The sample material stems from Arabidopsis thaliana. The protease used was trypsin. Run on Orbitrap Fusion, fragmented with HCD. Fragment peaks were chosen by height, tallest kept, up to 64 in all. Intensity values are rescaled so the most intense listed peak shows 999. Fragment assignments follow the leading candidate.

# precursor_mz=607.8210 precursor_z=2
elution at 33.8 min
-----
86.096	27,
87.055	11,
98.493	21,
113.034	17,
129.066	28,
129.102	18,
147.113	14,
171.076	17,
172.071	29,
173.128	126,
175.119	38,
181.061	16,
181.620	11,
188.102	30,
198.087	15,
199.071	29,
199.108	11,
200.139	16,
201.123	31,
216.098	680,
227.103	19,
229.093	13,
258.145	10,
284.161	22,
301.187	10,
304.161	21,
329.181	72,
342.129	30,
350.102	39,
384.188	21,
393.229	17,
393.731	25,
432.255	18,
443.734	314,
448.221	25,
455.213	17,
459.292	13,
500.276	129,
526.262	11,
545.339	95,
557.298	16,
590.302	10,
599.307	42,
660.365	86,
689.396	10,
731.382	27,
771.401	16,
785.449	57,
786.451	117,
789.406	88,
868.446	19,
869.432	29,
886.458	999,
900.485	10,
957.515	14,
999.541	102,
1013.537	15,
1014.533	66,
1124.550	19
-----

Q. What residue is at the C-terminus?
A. R (arginine).

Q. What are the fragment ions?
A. y1 +R = 175.119; y2 +E = 304.161; y3 +K = 432.255; y4 +L = 545.339; y5 +D = 660.365; y6 +E = 789.406; y7 +P = 886.458; y7 2+ = 443.734; y8 +L = 999.541; y8 2+ = 500.276; y9 2+ +N = 557.298; b2 +TN = 216.098; b3 +L = 329.181; y6-H2O = 771.401; y7-H2O = 868.446; y7-NH3 = 869.432; b2-H2O = 198.087; b2-NH3 = 199.071; a2 = 188.102; a3 = 301.187; precursor-NH3 2+ = 599.307; internal-PE-CO = 199.108; internal-PE = 227.103; internal-PED = 342.129; internal-LPED = 455.213; imm. L/I = 86.096; imm. N = 87.055

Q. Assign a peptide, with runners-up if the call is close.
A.
1. TNLPEDLKER: 0.99
Probable co-eluting peptide: SLGGNPTQAQLK, charge 2, m/z 607.33; its peaks: y1 = 147.113; b2 = 201.123; b3 = 258.145; y4 = 459.292; b6 = 526.262; y7 = 785.449; y10 = 1013.537